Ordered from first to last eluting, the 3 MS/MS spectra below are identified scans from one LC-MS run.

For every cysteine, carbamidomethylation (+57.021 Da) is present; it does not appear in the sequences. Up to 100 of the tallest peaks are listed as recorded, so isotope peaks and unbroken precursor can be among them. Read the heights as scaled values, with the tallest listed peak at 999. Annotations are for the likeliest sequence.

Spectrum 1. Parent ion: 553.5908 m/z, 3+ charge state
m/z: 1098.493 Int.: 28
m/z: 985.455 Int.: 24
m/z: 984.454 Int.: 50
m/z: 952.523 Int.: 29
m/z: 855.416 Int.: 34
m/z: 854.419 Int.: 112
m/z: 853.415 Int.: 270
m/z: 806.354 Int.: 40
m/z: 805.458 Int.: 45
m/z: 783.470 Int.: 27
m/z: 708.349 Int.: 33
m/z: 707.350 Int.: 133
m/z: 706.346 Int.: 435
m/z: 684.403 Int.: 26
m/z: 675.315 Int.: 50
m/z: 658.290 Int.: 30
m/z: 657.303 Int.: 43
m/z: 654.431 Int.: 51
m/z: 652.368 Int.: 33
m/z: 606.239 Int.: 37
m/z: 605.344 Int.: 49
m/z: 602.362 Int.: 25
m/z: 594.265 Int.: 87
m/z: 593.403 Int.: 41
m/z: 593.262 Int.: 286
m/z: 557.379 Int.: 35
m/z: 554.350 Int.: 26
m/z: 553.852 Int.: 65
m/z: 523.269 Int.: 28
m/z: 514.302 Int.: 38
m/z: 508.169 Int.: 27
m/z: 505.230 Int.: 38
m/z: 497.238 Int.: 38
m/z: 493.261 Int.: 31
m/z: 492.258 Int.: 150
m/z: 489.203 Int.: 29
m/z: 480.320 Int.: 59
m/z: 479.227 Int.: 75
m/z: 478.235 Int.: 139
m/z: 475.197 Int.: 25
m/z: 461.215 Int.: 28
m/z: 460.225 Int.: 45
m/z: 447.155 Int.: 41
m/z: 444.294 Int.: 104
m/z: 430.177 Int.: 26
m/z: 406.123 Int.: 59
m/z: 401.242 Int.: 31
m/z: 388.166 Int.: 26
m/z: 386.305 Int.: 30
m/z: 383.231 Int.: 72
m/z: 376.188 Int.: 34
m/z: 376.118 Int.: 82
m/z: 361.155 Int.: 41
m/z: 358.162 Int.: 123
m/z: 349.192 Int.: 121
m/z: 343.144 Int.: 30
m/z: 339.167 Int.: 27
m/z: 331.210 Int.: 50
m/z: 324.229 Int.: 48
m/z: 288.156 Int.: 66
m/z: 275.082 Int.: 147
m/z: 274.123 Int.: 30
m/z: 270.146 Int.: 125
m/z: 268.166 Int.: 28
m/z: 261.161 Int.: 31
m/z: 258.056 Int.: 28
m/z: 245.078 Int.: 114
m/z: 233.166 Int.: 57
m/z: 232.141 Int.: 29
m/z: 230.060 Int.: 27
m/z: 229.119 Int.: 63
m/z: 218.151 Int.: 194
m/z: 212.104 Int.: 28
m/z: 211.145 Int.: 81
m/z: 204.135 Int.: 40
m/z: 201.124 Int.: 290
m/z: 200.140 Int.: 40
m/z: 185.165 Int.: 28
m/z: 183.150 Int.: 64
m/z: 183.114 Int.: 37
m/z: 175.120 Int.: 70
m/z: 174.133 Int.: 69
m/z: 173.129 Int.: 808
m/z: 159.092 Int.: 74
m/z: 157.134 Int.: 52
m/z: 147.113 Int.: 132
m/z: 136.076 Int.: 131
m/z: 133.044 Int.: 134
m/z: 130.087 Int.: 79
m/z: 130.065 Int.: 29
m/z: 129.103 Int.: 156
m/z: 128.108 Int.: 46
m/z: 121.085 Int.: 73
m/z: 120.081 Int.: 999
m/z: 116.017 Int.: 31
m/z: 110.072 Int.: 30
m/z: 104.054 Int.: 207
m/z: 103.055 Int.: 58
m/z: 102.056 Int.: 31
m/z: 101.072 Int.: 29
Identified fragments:
* 147.113 = y(1) +K
* 218.151 = y(2) +A
* 349.192 = y(3) +M
* 478.235 = y(4) +E
* 593.262 = y(5) +D
* 706.346 = y(6) +L
* 853.415 = y(7) +F
* 984.454 = y(8) +M
* 1098.493 = y(9) +N
* 201.124 = b(2) +SL
* 288.156 = b(3) +S
* 401.242 = b(4) +L
* 675.315 = b(6) +CN
* 806.354 = b(7) +M
* 129.103 = y(1)-H2O
* 130.087 = y(1)-NH3
* 200.140 = y(2)-H2O
* 460.225 = y(4)-H2O
* 183.114 = b(2)-H2O
* 270.146 = b(3)-H2O
* 383.231 = b(4)-H2O
* 657.303 = b(6)-H2O
* 658.290 = b(6)-NH3
* 173.129 = a(2)
* 229.119 = internal LD
* 233.166 = internal FL-CO
* 245.078 = internal DE
* 261.161 = internal FL
* 274.123 = internal LC
* 275.082 = internal CN
* 343.144 = internal SLC-H2O
* 358.162 = internal LDE
* 361.155 = internal SLC
* 376.118 = internal DEM
* 376.188 = internal FLD
* 388.166 = internal LCN
* 406.123 = internal CNM
* 447.155 = internal DEMA
* 475.197 = internal SLCN
* 489.203 = internal LDEM
* 505.230 = internal FLDE
* 102.056 = immonium E
* 104.054 = immonium M
* 120.081 = immonium F
* 133.044 = immonium C(cam)
* 121.085 = immonium F 13C
* 174.133 = a(2) 13C
* 594.265 = y(5) 13C
* 707.350 = y(6) 13C
* 708.349 = y(6) 13C2
* 854.419 = y(7) 13C
* 855.416 = y(7) 13C2
* 985.455 = y(8) 13C
Potential peptides:
#1 SLSLCNMFLDEMAK [very high]

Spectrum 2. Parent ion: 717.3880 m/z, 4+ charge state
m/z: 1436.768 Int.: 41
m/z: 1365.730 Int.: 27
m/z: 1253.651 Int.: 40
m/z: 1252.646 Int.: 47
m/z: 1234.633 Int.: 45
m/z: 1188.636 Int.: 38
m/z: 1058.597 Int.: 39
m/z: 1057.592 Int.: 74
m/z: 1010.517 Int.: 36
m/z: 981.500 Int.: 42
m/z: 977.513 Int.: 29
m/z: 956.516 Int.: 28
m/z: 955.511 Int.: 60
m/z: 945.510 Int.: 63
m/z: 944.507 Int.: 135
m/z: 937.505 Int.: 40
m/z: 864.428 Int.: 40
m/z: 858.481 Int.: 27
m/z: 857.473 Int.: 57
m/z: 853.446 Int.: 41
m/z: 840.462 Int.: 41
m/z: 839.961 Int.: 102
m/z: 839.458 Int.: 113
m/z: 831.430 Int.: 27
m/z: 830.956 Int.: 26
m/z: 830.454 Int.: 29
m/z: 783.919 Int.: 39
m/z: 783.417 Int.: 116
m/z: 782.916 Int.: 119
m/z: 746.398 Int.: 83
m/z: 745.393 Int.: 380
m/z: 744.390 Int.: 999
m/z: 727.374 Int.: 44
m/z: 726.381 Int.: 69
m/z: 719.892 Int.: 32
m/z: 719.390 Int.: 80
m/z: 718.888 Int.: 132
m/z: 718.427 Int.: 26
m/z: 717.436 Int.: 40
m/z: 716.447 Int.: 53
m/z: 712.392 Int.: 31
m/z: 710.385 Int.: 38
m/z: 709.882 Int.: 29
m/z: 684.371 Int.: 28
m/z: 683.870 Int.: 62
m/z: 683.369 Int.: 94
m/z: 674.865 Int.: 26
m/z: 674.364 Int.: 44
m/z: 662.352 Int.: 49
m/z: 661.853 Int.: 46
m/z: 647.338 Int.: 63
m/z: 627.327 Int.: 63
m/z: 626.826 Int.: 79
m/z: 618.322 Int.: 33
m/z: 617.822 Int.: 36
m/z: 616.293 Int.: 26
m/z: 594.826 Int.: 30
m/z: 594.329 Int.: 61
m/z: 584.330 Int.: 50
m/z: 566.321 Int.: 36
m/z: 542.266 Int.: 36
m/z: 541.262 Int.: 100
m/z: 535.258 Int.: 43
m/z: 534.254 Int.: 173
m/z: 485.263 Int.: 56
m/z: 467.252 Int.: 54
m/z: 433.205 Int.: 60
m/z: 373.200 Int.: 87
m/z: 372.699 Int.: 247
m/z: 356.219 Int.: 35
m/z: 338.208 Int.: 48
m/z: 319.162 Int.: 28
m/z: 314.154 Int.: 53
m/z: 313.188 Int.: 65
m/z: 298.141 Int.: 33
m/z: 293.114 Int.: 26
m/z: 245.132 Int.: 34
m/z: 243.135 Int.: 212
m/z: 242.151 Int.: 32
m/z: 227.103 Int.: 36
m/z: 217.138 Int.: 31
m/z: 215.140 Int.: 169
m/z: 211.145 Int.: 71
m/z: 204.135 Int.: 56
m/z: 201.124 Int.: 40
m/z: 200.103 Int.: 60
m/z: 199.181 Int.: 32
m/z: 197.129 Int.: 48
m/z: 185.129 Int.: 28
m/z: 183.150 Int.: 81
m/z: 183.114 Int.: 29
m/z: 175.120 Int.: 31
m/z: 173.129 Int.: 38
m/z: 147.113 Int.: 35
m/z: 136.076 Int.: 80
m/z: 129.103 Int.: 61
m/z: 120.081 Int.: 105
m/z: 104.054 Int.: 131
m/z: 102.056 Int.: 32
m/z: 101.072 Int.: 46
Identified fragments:
* 147.113 = y(1) +K
* 204.135 = y(2) +G
* 319.162 = y(3) +D
* 433.205 = y(4) +N
* 534.254 = y(5) +T
* 647.338 = y(6) +L
* 744.390 = y(7) +P
* 372.699 = y(7)^2
* 857.473 = y(8) +I
* 944.507 = y(9) +S
* 1057.592 = y(10) +L
* 1188.636 = y(11) +M
* 243.135 = b(2) +EI
* 356.219 = b(3) +I
* 485.263 = b(4) +E
* 584.330 = b(5) +V
* 712.392 = b(6) +Q
* 955.511 = b(8) +KD
* 1252.646 = b(11) +PEA
* 626.826 = b(11)^2
* 1365.730 = b(12) +L
* 683.369 = b(12)^2
* 1436.768 = b(13) +A
* 782.916 = b(14)^2 +Q
* 839.458 = b(15)^2 +L
* 129.103 = y(1)-H2O
* 726.381 = y(7)-H2O
* 338.208 = b(3)-H2O
* 467.252 = b(4)-H2O
* 566.321 = b(5)-H2O
* 937.505 = b(8)-H2O
* 1234.633 = b(11)-H2O
* 617.822 = b(11)-H2O^2
* 674.364 = b(12)-H2O^2
* 709.882 = b(13)-H2O^2
* 830.454 = b(15)-H2O^2
* 102.056 = a(1)
* 215.140 = a(2)
* 173.129 = internal LS-CO
* 183.114 = internal LS-H2O
* 183.150 = internal IP-CO
* 185.129 = internal AL
* 200.103 = internal AQ
* 201.124 = internal LS
* 211.145 = internal IP
* 217.138 = internal LM-CO
* 227.103 = internal PE
* 242.151 = internal QL
* 245.132 = internal LM
* 298.141 = internal PEA
* 313.188 = internal LAQ
* 541.262 = internal PLTND
* 101.072 = immonium Q
* 104.054 = immonium M
* 373.200 = y(7)^2 13C
* 535.258 = y(5) 13C
* 542.266 = internal PLTND 13C
* 618.322 = b(11)-H2O^2 13C
* 627.327 = b(11)^2 13C
* 674.865 = b(12)-H2O^2 13C
* 683.870 = b(12)^2 13C
* 684.371 = b(12)^2 13C2
* 710.385 = b(13)-H2O^2 13C
* 745.393 = y(7) 13C
* 746.398 = y(7) 13C2
* 783.417 = b(14)^2 13C
* 783.919 = b(14)^2 13C2
* 830.956 = b(15)-H2O^2 13C
* 839.961 = b(15)^2 13C
* 840.462 = b(15)^2 13C2
* 858.481 = y(8) 13C
* 945.510 = y(9) 13C
* 956.516 = b(8) 13C
* 1058.597 = y(10) 13C
* 1253.651 = b(11) 13C
Potential peptides:
#1 EIIEVQKDPEALAQLMLSIPLTNDGK selected as M+1 [high]

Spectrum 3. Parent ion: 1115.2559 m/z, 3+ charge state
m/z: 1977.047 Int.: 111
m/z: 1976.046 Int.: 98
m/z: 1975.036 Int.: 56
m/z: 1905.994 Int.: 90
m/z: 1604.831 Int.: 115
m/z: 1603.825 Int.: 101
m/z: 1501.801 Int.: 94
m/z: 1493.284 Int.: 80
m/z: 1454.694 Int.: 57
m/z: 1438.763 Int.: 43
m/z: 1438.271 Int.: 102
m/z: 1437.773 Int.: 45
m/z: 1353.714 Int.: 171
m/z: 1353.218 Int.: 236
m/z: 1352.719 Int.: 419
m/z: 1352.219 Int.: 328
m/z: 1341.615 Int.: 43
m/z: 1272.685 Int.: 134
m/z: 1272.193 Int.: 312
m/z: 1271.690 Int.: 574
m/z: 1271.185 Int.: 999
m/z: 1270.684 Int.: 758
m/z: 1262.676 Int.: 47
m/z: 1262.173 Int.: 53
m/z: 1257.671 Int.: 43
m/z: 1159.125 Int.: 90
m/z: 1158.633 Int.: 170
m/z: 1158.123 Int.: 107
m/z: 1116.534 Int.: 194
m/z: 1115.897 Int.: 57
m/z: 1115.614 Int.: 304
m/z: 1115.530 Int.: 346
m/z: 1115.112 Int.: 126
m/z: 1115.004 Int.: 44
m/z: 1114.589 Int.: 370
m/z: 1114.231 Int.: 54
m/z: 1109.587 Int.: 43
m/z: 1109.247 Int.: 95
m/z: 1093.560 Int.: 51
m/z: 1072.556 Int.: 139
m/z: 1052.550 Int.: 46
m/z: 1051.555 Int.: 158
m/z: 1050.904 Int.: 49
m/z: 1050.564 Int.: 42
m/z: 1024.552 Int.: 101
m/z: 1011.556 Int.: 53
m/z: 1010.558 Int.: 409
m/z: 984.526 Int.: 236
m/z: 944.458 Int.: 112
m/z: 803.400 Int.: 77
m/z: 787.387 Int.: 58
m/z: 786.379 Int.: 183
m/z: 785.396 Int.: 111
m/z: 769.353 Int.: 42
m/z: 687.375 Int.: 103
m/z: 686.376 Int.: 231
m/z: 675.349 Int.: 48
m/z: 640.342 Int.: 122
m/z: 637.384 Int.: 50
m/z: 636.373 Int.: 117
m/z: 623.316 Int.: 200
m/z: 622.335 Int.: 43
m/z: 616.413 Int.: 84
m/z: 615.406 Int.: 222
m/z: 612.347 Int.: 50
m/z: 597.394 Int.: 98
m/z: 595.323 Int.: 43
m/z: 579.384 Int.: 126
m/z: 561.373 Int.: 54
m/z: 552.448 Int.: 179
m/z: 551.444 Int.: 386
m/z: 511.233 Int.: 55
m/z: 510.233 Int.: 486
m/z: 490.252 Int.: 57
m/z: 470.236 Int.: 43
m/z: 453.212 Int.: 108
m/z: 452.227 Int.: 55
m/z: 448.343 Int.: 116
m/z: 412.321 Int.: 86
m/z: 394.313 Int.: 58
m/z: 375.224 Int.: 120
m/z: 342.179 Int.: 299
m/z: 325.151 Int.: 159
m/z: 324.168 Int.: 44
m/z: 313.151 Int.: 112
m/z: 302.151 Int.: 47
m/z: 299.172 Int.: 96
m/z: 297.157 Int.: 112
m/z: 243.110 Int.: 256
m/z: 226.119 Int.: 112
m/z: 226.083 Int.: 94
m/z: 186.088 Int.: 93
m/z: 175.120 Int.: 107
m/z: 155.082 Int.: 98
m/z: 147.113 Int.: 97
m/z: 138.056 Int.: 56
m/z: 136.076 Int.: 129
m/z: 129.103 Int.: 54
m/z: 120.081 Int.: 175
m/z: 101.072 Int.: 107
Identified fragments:
* 147.113 = y(1) +K
* 375.224 = y(3) +VE
* 490.252 = y(4) +D
* 686.376 = y(6) +PV
* 944.458 = y(8) +EE
* 1072.556 = y(9) +K
* 1603.825 = y(14)
* 1158.123 = y(21)^2
* 1270.684 = y(23)^2 +PQ
* 1352.219 = y(24)^2 +Y
* 243.110 = b(2) +QN
* 342.179 = b(3) +V
* 470.236 = b(4) +Q
* 640.342 = b(6) +GL
* 803.400 = b(7) +Y
* 129.103 = y(1)-H2O
* 1262.173 = y(23)-NH3^2
* 226.083 = b(2)-NH3
* 324.168 = b(3)-H2O
* 325.151 = b(3)-NH3
* 452.227 = b(4)-H2O
* 453.212 = b(4)-NH3
* 510.233 = b(5)-NH3
* 622.335 = b(6)-H2O
* 623.316 = b(6)-NH3
* 785.396 = b(7)-H2O
* 786.379 = b(7)-NH3
* 101.072 = a(1)
* 612.347 = a(6)
* 1109.247 = precursor-NH3^3
* 186.088 = internal QG
* 226.119 = internal PQ
* 299.172 = internal QGL
* 313.151 = internal PQS
* 636.373 = internal PQSPLL
* 120.081 = immonium F
* 136.076 = immonium Y
* 511.233 = b(5)-NH3 13C
* 687.375 = y(6) 13C
* 787.387 = b(7)-NH3 13C
* 1109.587 = precursor-NH3^3 13C
* 1158.633 = y(21)^2 13C
* 1159.125 = y(21)^2 13C2
* 1262.676 = y(23)-NH3^2 13C
* 1271.185 = y(23)^2 13C
* 1271.690 = y(23)^2 13C2
* 1272.193 = y(23)^2 13C3
* 1352.719 = y(24)^2 13C
* 1353.218 = y(24)^2 13C2
* 1353.714 = y(24)^2 13C3
* 1604.831 = y(14) 13C
Potential peptides:
#1 QNVQGLYPQSPLLSTIAEFALKEEPVDVEK selected as M+1 [high]

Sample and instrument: organism=Homo sapiens. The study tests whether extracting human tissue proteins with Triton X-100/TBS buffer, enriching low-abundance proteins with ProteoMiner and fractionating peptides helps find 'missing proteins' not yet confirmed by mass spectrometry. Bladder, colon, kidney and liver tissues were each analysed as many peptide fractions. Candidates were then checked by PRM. Recorded for this sample: material: bladder tissue; method: LC-MS/MS, Q Exactive HF. The peptides result from digestion with trypsin. MS/MS fragmentation: HCD.